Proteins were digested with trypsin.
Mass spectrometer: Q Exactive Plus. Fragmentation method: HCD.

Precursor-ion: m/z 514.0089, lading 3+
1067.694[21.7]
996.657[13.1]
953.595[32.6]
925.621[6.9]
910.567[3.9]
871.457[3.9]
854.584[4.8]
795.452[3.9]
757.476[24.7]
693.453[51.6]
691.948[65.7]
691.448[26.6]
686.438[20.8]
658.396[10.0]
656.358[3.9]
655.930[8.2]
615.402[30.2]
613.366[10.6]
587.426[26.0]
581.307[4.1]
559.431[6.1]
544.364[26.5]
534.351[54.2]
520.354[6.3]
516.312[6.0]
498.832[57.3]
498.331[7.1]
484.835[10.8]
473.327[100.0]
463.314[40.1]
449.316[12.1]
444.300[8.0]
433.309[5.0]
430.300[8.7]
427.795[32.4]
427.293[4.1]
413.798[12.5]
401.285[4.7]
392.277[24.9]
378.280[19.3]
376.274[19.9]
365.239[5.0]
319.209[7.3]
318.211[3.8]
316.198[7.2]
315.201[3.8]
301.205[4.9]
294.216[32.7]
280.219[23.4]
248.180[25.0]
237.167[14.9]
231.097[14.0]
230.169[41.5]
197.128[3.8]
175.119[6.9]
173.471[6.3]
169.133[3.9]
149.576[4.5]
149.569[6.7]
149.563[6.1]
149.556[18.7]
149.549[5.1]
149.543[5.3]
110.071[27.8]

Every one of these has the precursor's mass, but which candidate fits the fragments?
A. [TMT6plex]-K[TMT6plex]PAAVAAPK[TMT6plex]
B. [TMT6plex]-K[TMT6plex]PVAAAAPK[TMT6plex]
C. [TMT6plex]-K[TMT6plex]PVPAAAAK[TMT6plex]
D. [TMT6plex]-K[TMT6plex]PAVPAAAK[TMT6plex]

Choice B, [TMT6plex]-K[TMT6plex]PVAAAAPK[TMT6plex].

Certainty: secure, 99%
Marked peaks: int PV-CO (169.133), int PV (197.128), tag ion (230.169), y2^2 (237.167), b1^2 (294.216), y1 (376.274), b3^2 (392.277), b4^2 (427.795), b5^2 (463.314), y2 (473.327), b6^2 (498.832), b7^2 (534.351), y3 (544.364), a1 (559.431), b1 (587.426), y4 (615.402), y5 (686.438), y6 (757.476), b4 (854.584), b5 (925.621), y8 (953.595), b6 (996.657), b7 (1067.694)